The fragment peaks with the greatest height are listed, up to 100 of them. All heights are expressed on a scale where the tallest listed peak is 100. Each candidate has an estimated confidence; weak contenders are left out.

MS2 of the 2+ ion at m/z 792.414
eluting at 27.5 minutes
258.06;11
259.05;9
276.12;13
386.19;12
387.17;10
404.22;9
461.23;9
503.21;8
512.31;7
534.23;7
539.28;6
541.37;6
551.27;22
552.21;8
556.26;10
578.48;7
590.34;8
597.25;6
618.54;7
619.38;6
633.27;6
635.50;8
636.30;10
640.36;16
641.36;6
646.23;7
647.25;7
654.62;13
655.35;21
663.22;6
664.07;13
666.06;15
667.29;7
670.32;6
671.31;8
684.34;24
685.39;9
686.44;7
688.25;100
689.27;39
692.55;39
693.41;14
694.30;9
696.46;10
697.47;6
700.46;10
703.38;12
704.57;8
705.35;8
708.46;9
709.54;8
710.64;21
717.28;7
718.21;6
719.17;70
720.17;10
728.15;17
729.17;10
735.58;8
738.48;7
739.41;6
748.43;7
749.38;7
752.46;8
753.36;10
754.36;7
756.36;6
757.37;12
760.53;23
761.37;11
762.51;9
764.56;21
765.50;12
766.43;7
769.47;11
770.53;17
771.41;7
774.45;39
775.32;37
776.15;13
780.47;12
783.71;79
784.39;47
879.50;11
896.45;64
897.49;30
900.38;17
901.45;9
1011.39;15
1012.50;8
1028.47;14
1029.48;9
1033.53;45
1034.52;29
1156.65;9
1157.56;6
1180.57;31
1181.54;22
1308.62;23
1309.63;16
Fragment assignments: 276.12 y2 +QE, 404.22 y3 +Q, 551.27 y4 +F, 688.25 y5 +H, 900.38 y7 +IV, 1028.47 y8 +Q, 1156.65 y9 +K, 692.55 y11(2+) +LN, 556.26 b5, 684.34 b6 +Q, 896.45 b8 +IV, 1033.53 b9 +H, 1180.57 b10 +F, 1308.62 b11 +Q, 719.17 b12(2+) +Q, 258.06 y2-18, 534.23 y4-17, 670.32 y5-18, 1011.39 y8-17, 539.28 b5-17, 780.47 b7-17, 879.50 b8-17, 783.71 p-18(2+), 784.39 p-17(2+), 552.21 y4 M+1, 685.39 b6 M+1, 689.27 y5 M+1, 897.49 b8 M+1, 901.45 y7 M+1, 1012.50 y8-17 M+1, 1029.48 y8 M+1, 1034.52 b9 M+1, 1157.56 y9 M+1, 1181.54 b10 M+1, 1309.63 b11 M+1
Proposed peptides:
1. AELNKQIVHFQQE | near certain
Elemental formula: C70H110N20O22
Theoretical neutral mass: 1582.8104 Da
Cleavages seen: 9 of 12
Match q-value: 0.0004
Cleavage: one end was not made by the enzyme
Order taken from the database: A1-E2, L3-N4, I7-V8

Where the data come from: MS instrument: Orbitrap Fusion ETD | fragmentation: CID. Low-resolution MS/MS; allow 0.5 m/z on fragment masses. Source: synthetic peptides.